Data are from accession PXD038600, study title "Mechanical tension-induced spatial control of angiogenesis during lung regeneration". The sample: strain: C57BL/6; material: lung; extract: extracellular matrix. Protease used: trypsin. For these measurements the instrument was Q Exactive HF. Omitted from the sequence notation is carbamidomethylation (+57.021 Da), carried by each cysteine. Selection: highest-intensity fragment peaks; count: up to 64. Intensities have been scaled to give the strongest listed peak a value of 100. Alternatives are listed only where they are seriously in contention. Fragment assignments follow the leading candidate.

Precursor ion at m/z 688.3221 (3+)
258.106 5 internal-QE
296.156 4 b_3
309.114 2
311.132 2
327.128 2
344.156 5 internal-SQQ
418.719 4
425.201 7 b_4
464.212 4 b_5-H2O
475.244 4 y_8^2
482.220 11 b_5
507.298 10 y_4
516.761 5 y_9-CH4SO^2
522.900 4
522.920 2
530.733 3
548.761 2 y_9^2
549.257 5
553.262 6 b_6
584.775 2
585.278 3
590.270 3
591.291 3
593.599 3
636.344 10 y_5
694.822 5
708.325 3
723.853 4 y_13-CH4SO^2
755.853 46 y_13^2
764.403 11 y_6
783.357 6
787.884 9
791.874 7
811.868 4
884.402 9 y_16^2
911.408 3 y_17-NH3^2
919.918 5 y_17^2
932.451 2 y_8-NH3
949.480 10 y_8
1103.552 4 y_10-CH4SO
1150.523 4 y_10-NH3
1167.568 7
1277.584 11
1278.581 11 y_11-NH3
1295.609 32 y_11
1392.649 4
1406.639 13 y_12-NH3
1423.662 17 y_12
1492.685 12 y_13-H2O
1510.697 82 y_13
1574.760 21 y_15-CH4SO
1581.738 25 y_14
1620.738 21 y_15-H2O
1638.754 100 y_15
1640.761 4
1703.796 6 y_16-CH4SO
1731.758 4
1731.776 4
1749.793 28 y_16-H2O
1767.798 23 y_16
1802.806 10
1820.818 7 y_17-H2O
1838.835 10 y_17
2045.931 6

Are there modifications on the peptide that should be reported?
Yes, namely cyclisation to pyroglutamate on the N-terminus and oxidation on M11.

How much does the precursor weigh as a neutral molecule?
Taking the proton mass 1.00728 off the m/z and then multiplying by 3 gives 2061.944 Da.

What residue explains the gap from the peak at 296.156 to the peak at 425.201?
The spacing of 129.045 matches glutamate (E), whose residue mass is 129.043.

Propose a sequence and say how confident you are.
(pyro)-QLAEGASQQAM(ox)NAQEGFKR (confidence 99%)

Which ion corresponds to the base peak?
m/z 1638.754 is labelled y_15, which refers to the last 15 residues (GASQQAMNAQEGFKR), charge 1+.

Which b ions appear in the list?
b3, b4, b5 and b6.

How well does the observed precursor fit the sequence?
That is an error of -4.5 ppm, since the calculated m/z is 688.3252.

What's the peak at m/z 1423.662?
The ion at m/z 1423.662 is y_12, corresponding to the last 12 residues (QQAMNAQEGFKR), charge 1+.